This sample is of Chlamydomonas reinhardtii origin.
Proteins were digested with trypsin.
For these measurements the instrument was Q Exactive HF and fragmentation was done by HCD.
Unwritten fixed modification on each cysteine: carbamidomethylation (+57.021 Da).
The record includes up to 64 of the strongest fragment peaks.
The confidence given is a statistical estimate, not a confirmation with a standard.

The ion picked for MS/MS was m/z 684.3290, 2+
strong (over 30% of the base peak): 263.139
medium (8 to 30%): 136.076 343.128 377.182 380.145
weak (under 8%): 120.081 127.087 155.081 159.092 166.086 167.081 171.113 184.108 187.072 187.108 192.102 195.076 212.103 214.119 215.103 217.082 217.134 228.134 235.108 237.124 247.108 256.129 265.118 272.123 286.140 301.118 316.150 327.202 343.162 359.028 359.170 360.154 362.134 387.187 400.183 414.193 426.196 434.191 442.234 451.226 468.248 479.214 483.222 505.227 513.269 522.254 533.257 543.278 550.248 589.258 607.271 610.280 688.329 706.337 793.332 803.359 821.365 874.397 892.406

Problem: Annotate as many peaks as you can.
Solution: y1 +F (166.086) | y2 +P (263.139) | y3 +N (377.182) | b2 +YT (265.118) | b3 +D (380.145) | b4 +V (479.214) | b5 +A (550.248) | b6 +G (607.271) | b7 +V (706.337) | b8 +D (821.365) | b9 +A (892.406) | y3-H2O (359.170) | y3-NH3 (360.154) | b2-H2O (247.108) | b3-H2O (362.134) | b6-H2O (589.258) | b7-H2O (688.329) | b8-H2O (803.359) | b9-H2O (874.397) | a2 (237.124) | a5 (522.254) | internal VA (171.113) | internal NP-CO (184.108) | internal DA (187.072) | internal DV-CO (187.108) | internal NP (212.103) | internal VN (214.119) | internal DV (215.103) | internal TD (217.082) | internal VAG (228.134) | internal GVD (272.123) | internal DVA (286.140) | internal TDV (316.150) | internal VAGV (327.202) | internal DVAG (343.162) | internal TDVA (387.187) | internal DAVN (400.183) | immonium F (120.081) | immonium Y (136.076)

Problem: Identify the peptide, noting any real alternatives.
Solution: YTDVAGVDAVNPF [very strong, 99%]

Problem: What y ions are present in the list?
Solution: y1, y2 and y3.

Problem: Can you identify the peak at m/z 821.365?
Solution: m/z 821.365 is assigned as b8, that is, the first 8 residues (YTDVAGVD), charge 1+.

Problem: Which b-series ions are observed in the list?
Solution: b2, b3, b4, b5, b6, b7, b8 and b9.

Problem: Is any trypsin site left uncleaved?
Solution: Zero missed sites.